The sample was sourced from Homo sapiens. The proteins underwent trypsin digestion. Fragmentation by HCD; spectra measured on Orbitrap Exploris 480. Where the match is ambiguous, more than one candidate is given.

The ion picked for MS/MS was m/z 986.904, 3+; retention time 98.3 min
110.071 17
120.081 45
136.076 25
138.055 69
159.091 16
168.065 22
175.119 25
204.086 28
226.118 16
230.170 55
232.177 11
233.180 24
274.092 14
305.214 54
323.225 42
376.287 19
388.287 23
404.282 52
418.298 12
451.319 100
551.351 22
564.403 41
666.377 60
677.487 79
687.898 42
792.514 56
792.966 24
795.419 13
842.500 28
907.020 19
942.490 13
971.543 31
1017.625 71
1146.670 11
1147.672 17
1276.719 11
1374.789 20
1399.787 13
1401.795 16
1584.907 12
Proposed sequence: [+304.2071]-VFDEFK[+304.2071]PLVEEPQN[+0.9840]LIK[+304.2071] (98%)
Modifications: a TMTpro tag on the N-terminus, a TMTpro tag on K6, deamidation on N14 and a TMTpro tag on K17 | Theoretical neutral mass: 2957.6935 Da | Matched intensity: 64% | Taxon: Homo sapiens | Order not fixed by the main ion series: P7-L8, P12-Q13
Assigned peaks:
451.319	y1
564.403	y2
677.487	y3
792.514	y4
1017.625	y6
1146.670	y7
404.282	b1
551.351	b2
666.377	b3
795.419	b4
942.490	b5
1374.789	b6
687.898	b6++
792.966	b8++
842.500	b9++
907.020	b10++
971.543	b11++
376.287	a1
226.118	int. PQ
120.081	immonium F
305.214	tag ion